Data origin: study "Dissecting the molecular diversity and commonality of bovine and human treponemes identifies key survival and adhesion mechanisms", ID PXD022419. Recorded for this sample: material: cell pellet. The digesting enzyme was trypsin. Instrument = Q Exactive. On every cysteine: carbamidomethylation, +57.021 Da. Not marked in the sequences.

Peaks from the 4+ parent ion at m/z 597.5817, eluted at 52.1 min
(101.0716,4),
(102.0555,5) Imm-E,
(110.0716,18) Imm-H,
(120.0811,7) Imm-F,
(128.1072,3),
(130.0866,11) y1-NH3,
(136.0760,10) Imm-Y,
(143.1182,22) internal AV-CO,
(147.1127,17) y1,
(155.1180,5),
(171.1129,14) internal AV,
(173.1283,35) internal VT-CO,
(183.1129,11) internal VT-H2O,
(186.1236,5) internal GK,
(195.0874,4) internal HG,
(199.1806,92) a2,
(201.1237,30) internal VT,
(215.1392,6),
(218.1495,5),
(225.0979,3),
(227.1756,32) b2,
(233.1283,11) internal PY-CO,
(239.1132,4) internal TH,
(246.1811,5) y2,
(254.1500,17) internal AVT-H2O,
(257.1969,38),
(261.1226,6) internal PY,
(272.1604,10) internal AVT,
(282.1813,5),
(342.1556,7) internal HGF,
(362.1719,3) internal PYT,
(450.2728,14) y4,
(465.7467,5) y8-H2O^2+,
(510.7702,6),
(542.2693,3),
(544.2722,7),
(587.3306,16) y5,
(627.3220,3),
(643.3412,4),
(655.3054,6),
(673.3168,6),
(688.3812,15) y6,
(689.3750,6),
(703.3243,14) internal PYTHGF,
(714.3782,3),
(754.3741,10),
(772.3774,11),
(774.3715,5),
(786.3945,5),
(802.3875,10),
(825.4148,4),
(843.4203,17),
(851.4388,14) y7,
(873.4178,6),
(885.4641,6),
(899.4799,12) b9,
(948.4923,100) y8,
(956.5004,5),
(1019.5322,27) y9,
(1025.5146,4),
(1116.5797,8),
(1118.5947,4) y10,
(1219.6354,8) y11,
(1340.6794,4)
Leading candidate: ILEGGKTEAVAVTVAPYTHGFVK
Match confidence: 99%
Modified residues: none; Formula: C110H175N27O32; Error: +3.4 ppm; Share of listed intensity explained: 75%; Backbone bonds with an ion: 12 of 22; Protein: Efflux RND transporter periplasmic adaptor subunit (FUT82_12195, A0A0B7GRZ7); Measured neutral mass: 2386.298 Da; Order not shown by the fragments: E3-A9, V10-V12, G20-F21